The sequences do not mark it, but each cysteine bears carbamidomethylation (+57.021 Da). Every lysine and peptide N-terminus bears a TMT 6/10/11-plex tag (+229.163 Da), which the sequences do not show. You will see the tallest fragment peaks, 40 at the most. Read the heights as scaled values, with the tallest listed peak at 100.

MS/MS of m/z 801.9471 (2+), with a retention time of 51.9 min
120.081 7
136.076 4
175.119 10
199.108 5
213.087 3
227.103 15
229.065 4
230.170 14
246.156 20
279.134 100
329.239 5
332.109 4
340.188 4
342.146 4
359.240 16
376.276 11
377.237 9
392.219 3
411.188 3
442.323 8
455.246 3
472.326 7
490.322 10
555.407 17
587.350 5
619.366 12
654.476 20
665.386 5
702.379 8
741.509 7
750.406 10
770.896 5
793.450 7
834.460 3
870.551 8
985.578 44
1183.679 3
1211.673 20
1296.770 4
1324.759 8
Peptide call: VLIVSEDPELPY
Confidence in the match: firm, 99%
PTMs: only the fixed ones; Precursor mass error: +2.6 ppm; Matched intensity: 65%; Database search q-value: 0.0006; Source protein: Apoptosis-inducing factor 1, mitochondrial (Aifm1, Q9JM53); Protein's organism: Rattus norvegicus; Peptide ends: one end was not made by the enzyme
Annotated peaks: y2 279.13 | y3 392.22 | b1 329.24 | b2 442.32 | b3 555.41 | b4 654.48 | b5 741.51 | b6 870.55 | b7 985.58 | b9 1211.67 | b10 1324.76 | a9 1183.68 | a10 1296.77 | int. PE-CO 199.11 | int. DP 213.09 | int. PE 227.10 | int. SED 332.11 | int. PEL 340.19 | imm Y 136.08 | intact tag 230.17

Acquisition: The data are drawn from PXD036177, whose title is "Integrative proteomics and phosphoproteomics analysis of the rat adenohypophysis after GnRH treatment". The sample material stems from Rattus norvegicus. Recorded for this sample: material: adenohypophysis; multiplexed conditions: negative control and GnRH (gonadorelin) treated. The peptides come from proteins digested with trypsin. Fragmentation by HCD; spectra measured on Q Exactive HF.